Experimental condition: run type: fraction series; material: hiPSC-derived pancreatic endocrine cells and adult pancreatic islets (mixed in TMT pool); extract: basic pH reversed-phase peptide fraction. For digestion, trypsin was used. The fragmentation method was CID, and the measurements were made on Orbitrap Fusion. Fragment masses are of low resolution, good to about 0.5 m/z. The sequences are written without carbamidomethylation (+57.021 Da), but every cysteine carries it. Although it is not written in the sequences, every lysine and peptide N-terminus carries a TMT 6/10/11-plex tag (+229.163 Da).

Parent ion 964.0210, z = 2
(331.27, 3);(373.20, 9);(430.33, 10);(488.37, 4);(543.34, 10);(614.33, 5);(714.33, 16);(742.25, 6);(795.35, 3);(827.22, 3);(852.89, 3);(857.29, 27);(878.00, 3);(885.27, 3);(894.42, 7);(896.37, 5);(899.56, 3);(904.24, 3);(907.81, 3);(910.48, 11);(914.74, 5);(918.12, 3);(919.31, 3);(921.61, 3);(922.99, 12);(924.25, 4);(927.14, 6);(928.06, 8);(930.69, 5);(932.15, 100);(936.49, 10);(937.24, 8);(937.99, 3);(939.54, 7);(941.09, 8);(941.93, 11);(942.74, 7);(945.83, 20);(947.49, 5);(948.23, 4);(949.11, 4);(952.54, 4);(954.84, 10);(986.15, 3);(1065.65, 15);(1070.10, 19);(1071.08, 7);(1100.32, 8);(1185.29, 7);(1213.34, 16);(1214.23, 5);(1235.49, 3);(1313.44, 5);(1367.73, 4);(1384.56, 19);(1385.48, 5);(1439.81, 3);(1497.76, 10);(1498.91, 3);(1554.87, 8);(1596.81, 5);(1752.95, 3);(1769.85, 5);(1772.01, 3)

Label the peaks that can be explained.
{"b1": 331.27, "y3": 373.20, "b2": 430.33, "y4": 488.37, "b3": 543.34, "b4": 614.33, "y6": 714.33, "b5": 742.25, "b6": 857.29, "y8-NH3": 924.25, "precursor-H2O²⁺": 954.84, "b8": 1100.32, "b9": 1213.34, "b9 iso1": 1214.23, "y11": 1313.44, "y12": 1384.56, "y12 iso1": 1385.48, "b11": 1439.81, "y13": 1497.76, "y13 iso1": 1498.91, "b12": 1554.87, "y14": 1596.81, "b14": 1752.95}

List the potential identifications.
TVIAQDENLPEDVVR, 0.99

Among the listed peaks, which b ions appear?
b1, b2, b3, b4, b5, b6, b8, b9, b11, b12 and b14.